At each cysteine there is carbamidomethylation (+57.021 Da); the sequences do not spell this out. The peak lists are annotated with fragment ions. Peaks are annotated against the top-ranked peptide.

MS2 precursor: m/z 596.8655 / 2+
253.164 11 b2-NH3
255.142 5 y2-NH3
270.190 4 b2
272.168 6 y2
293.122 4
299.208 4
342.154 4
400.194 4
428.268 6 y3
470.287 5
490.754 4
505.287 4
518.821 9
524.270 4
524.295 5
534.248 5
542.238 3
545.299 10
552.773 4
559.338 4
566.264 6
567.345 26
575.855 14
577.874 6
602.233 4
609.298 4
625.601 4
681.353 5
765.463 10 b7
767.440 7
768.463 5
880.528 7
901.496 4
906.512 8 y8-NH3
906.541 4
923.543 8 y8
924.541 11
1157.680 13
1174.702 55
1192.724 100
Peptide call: LRPIAVDRPR, 90%
Elemental formula: C52H93N19O13; Theoretical neutral mass: 1191.7200 Da; Mass error: -3.0 ppm; Intensity explained: 14%; Bond coverage: 3 of 9; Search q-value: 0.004; Neutral mass: 1191.716 Da; Residues whose order the peaks leave open: L1-R2, P3-D7, P9-R10

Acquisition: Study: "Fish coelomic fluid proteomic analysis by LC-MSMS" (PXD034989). The digesting enzyme was trypsin. Measurements were performed with timsTOF Pro as the instrument.